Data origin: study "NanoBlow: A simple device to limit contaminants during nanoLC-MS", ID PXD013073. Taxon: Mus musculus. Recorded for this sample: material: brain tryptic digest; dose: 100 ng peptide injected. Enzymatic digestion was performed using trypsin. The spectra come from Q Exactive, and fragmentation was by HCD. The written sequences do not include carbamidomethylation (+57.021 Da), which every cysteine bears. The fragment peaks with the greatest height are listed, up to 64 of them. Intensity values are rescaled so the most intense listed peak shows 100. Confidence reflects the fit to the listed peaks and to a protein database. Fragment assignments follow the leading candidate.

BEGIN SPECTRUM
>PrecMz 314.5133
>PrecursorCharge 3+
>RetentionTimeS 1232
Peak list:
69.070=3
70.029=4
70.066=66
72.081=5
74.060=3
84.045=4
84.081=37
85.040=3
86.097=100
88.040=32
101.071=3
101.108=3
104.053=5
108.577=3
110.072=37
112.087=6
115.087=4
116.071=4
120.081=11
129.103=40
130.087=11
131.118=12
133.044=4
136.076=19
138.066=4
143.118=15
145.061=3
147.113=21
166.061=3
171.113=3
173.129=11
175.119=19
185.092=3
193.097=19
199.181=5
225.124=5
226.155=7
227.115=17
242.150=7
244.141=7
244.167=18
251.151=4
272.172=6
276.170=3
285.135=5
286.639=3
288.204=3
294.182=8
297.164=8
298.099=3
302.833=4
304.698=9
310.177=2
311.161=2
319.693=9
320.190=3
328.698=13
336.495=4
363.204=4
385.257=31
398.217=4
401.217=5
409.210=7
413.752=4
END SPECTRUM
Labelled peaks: 86.097 -> L/I immonium; 70.066 -> P immonium; 129.103 -> y1-H2O; 84.081 -> K-NH3 immonium; 110.072 -> H immonium; 88.040 -> a1; 147.113 -> y1; 244.167 -> y2; 143.118 -> internal GI-CO; 328.698 -> y5^2; 120.081 -> F immonium; 130.087 -> y1-NH3; 226.155 -> y2-H2O; 285.135 -> internal HF; 413.752 -> y7^2; 251.151 -> internal IH; 398.217 -> b7^2; 320.190 -> y5-NH3^2; 145.061 -> a2; 276.170 -> y7^3; 171.113 -> internal GI; 101.108 -> K immonium; 74.060 -> y1^2
Interpretation: DGIHFKPK, 0.95
Formula: C44H68N12O11
Calculated mass: 940.5131 Da
Precursor error: +5.3 ppm
Neutral mass: 940.518 Da
Order not fixed by the main ion series: G2-I3, H4-K6